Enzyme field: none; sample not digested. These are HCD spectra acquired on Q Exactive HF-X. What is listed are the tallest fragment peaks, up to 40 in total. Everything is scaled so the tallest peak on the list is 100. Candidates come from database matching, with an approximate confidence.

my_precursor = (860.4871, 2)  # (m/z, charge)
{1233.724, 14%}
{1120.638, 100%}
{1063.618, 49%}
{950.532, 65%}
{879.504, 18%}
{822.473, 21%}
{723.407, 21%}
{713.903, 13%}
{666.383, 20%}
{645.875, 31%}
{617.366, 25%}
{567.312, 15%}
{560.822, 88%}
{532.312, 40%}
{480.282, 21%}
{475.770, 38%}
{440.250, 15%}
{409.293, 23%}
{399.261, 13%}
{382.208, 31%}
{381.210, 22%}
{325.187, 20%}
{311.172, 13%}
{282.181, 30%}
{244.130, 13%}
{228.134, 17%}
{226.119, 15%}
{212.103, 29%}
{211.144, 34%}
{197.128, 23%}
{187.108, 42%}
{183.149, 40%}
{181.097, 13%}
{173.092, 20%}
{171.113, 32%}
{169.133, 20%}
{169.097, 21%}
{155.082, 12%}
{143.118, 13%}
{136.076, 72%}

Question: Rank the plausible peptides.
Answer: VPSPVSVGVGAIGLGATAAP
Confidence: 0.95

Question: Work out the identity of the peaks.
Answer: y2-H2O = 169.097, a2 = 169.133, y2 = 187.108, b2 = 197.128, internal SVG-H2O = 226.119, internal VGA = 228.134, internal SVG = 244.130, b4 = 381.210, internal PVSVG = 440.250, b5 = 480.282, b6 = 567.312, b7 = 666.383, b8 = 723.407, b9 = 822.473, b11 = 950.532, b12 = 1063.618, b13 = 1120.638, b14 = 1233.724

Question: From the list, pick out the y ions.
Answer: y2.

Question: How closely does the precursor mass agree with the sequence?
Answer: m/z calculated: 860.4856. Resulting error: +1.7 ppm.